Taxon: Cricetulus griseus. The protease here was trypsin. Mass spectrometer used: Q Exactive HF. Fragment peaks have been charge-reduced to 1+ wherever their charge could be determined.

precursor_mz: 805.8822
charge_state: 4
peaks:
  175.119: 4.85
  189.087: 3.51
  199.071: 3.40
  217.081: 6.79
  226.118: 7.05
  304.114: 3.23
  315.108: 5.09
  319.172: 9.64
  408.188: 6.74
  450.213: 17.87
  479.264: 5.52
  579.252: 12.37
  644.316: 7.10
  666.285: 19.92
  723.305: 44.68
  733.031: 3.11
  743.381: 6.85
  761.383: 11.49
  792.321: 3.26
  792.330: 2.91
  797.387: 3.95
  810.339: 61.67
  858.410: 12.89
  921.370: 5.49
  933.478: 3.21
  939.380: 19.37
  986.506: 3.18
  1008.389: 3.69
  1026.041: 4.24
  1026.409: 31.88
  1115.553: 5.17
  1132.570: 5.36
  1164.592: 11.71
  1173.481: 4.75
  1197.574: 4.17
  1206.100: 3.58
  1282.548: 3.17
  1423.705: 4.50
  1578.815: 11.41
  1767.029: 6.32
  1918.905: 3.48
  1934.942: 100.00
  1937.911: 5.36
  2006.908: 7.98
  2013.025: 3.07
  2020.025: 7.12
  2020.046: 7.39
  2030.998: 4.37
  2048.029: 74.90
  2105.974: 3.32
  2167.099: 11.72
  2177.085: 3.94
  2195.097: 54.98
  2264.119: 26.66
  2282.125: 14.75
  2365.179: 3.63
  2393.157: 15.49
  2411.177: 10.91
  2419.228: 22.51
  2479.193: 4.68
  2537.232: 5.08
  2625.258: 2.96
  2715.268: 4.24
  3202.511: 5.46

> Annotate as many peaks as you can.
1934.942: b18; 2048.029: b19; 810.339: y8; 2195.097: b20; 723.305: y7; 1026.409: y10; 2264.119: b21-H2O; 666.285: y6; 939.380: y9; 450.213: y4; 2393.157: b22-H2O; 2282.125: b21; 858.410: b8; 579.252: y5; 2167.099: a20; 761.383: b21 3+; 1578.815: b14; 2411.177: b22; 319.172: y3; 2006.908: y19; 2020.025: a19; 644.316: b6; 226.118: int. PQ; 743.381: b7; 217.081: int. SE; 408.188: b4; 921.370: y9-H2O; 1132.570: b21-H2O 2+; 1115.553: b10; 2537.232: b24-H2O; 175.119: y1; 1173.481: y11; 2030.998: b19-NH3; 1197.574: b11-NH3; 2177.085: b20-H2O; 1206.100: b22 2+; 189.087: int. SE-CO; 199.071: int. SE-H2O; 2105.974: y20; 304.114: int. SES; 986.506: b9; 2625.258: b25-NH3; 792.330: y8-H2O

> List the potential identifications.
(-17.03)-QAPQVHVDKEVAHRPGSDLFSESGSEMSGR (confident)

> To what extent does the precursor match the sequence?
The calculated value is m/z 805.8824, and the resulting error is -0.2 ppm.

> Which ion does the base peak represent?
m/z 1934.942 corresponds to b18, i.e. the first 18 residues (QAPQVHVDKEVAHRPGSD), charge 1+.

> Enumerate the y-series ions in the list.
y1, y3, y4, y5, y6, y7, y8, y9, y10, y11, y19 and y20.

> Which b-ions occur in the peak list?
b4, b6, b7, b8, b9, b10, b14, b18, b19, b20, b21 and b22.